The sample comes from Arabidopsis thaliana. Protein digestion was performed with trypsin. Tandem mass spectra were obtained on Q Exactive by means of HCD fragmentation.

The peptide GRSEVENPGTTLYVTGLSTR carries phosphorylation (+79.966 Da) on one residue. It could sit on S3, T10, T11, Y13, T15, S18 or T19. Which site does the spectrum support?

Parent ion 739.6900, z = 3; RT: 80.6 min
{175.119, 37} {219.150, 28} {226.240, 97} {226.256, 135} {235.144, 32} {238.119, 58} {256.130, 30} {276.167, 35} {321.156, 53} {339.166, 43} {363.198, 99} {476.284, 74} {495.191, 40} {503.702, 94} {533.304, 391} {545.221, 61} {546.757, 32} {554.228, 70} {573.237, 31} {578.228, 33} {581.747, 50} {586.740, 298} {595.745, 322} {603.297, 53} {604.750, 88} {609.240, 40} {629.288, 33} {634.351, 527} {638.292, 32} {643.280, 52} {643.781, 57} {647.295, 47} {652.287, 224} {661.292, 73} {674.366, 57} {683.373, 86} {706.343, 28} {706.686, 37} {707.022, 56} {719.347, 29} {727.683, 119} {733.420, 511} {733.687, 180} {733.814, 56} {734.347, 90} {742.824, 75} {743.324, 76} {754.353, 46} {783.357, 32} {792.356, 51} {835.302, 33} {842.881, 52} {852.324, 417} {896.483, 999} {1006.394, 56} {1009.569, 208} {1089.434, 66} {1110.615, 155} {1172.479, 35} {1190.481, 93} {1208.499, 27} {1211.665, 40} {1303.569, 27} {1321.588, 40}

Modification site S3, peptide GRS(ph)EVENPGTTLYVTGLSTR. S3 accounts for b9²⁺ at 503.702, y13²⁺ at 683.373 and b7 at 852.324, which T10 cannot do. b9²⁺ at 503.702, b7 at 852.324 and y10 at 1110.615 can be explained by S3 but not by T11. S3 accounts for b7 at 852.324, y8 at 896.483 and y9 at 1009.569, which Y13 cannot do.

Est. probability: 99%
Peak identities: 175.12 [y1]; 238.12 [PGT-H2O internal]; 256.13 [PGT internal]; 276.17 [y2]; 363.20 [y3]; 476.28 [y4]; 495.19 [b9-NH3²⁺]; 503.70 [b9²⁺]; 533.30 [y5]; 545.22 [b10-H2O²⁺]; 554.23 [b10²⁺]; 595.75 [b11-H2O²⁺]; 604.75 [b11²⁺]; 609.24 [b5]; 634.35 [y6]; 652.29 [b12-H2O²⁺]; 661.29 [b12²⁺]; 674.37 [y13-H2O²⁺]; 683.37 [y13²⁺]; 733.42 [y7]; 733.69 [precursor-H2O³⁺]; 733.81 [b13-H2O²⁺]; 742.82 [b13²⁺]; 743.32 [b13²⁺ 13C]; 754.35 [b7-H3PO4]; 783.36 [b14-H2O²⁺]; 792.36 [b14²⁺]; 835.30 [b7-NH3]; 842.88 [b15²⁺]; 852.32 [b7]; 896.48 [y8]; 1006.39 [b9]; 1009.57 [y9]; 1089.43 [b10-H2O]; 1110.62 [y10]; 1190.48 [b11-H2O]; 1208.50 [b11]; 1211.67 [y11]; 1303.57 [b12-H2O]; 1321.59 [b12]